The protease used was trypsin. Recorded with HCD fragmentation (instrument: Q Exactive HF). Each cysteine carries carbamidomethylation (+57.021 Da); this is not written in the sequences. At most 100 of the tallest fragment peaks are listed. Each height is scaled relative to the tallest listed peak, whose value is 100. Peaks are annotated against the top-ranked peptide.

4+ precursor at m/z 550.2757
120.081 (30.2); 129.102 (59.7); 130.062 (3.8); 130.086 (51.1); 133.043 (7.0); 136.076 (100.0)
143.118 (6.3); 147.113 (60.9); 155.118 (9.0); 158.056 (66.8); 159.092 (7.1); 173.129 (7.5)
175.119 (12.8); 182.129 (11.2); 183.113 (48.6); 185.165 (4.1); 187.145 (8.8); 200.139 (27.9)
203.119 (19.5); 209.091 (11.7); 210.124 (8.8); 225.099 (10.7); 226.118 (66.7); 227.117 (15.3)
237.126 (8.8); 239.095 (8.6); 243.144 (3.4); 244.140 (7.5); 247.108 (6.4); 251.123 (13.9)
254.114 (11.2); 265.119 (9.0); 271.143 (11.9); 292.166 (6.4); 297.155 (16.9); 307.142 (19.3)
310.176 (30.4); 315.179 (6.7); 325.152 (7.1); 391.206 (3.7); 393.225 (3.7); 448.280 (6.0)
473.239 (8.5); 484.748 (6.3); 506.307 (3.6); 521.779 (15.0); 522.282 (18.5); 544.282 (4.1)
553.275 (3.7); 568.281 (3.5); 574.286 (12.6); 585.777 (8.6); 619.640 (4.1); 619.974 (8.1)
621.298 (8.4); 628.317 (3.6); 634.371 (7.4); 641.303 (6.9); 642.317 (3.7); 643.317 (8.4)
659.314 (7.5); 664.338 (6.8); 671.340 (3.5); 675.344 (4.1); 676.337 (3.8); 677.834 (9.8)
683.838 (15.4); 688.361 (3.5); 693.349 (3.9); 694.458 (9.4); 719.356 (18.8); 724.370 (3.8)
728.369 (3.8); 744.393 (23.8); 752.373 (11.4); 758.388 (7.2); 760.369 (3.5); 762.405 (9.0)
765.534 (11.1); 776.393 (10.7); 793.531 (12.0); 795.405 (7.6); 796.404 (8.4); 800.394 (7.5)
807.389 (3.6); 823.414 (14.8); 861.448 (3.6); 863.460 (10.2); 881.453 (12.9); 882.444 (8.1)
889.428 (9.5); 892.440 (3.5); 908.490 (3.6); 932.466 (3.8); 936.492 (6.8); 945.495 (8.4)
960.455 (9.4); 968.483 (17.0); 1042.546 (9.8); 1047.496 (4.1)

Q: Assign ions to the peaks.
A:
* 147.11 = y1
* 310.18 = y2
* 473.24 = y3
* 237.13 = y3++
* 574.29 = y4
* 744.39 = y6
* 881.45 = y7
* 968.48 = y8
* 484.75 = y8++
* 553.28 = y9++
* 807.39 = y13++
* 619.64 = y15+++
* 643.32 = y16+++
* 158.06 = b1
* 271.14 = b2
* 659.31 = b11++
* 129.10 = y1-H2O
* 130.09 = y1-NH3
* 292.17 = y2-H2O
* 254.11 = b2-NH3
* 325.15 = b3-NH3
* 568.28 = b5-NH3
* 130.06 = a1
* 243.14 = a2
* 315.18 = internal ASR
* 120.08 = immonium F
* 136.08 = immonium Y
* 619.97 = y15+++ M+1

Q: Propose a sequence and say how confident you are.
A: [+43.0058]-NLASRPYTFHSHGITYYK
Estimated confidence: 0.90

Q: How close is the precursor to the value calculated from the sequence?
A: Theoretical m/z 550.2749; mass error +1.5 ppm.

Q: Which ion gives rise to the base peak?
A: mz=136.076; ion=immonium Y; description=the immonium ion of tyrosine